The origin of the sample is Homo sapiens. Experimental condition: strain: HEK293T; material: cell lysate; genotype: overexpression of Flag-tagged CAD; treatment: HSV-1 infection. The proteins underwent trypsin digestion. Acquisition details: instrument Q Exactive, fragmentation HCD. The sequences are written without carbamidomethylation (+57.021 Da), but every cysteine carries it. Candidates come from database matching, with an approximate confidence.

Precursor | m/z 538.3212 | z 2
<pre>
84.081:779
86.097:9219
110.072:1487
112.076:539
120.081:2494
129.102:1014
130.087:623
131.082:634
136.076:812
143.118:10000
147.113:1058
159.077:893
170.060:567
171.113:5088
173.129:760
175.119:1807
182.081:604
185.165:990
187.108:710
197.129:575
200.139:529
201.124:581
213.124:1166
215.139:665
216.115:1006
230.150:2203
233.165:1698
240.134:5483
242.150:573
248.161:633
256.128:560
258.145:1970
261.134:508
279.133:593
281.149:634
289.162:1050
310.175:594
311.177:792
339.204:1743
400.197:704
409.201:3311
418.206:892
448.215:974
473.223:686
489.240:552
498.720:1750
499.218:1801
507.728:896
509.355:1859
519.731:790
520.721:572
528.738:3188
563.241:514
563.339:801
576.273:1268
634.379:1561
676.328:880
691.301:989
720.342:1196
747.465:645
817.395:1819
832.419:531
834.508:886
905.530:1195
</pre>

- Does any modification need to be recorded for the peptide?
  The answer is no.

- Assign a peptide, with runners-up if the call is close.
  VAASLATTLTK
Confidence in the match: confident

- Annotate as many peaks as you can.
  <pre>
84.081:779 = imm(K-NH3)
86.097:9219 = imm(L/I)
110.072:1487 = n/a
112.076:539 = n/a
120.081:2494 = n/a
129.102:1014 = y1-H2O
130.087:623 = y1-NH3
131.082:634 = n/a
136.076:812 = n/a
143.118:10000 = a2
147.113:1058 = y1
159.077:893 = n/a
170.060:567 = n/a
171.113:5088 = b2
173.129:760 = n/a
175.119:1807 = n/a
182.081:604 = n/a
185.165:990 = n/a
187.108:710 = n/a
197.129:575 = n/a
200.139:529 = n/a
201.124:581 = n/a
213.124:1166 = n/a
215.139:665 = n/a
216.115:1006 = n/a
230.150:2203 = y2-H2O
233.165:1698 = n/a
240.134:5483 = n/a
242.150:573 = b3
248.161:633 = y2
256.128:560 = n/a
258.145:1970 = n/a
261.134:508 = n/a
279.133:593 = n/a
281.149:634 = n/a
289.162:1050 = n/a
310.175:594 = n/a
311.177:792 = n/a
339.204:1743 = n/a
400.197:704 = n/a
409.201:3311 = n/a
418.206:892 = n/a
448.215:974 = n/a
473.223:686 = n/a
489.240:552 = n/a
498.720:1750 = n/a
499.218:1801 = n/a
507.728:896 = n/a
509.355:1859 = n/a
519.731:790 = n/a
520.721:572 = n/a
528.738:3188 = n/a
563.241:514 = n/a
563.339:801 = y5
576.273:1268 = n/a
634.379:1561 = y6
676.328:880 = n/a
691.301:989 = n/a
720.342:1196 = n/a
747.465:645 = y7
817.395:1819 = n/a
832.419:531 = n/a
834.508:886 = n/a
905.530:1195 = y9
</pre>

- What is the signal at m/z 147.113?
  The ion at m/z 147.113 is y1, corresponding to the last residue (K), charge 1+.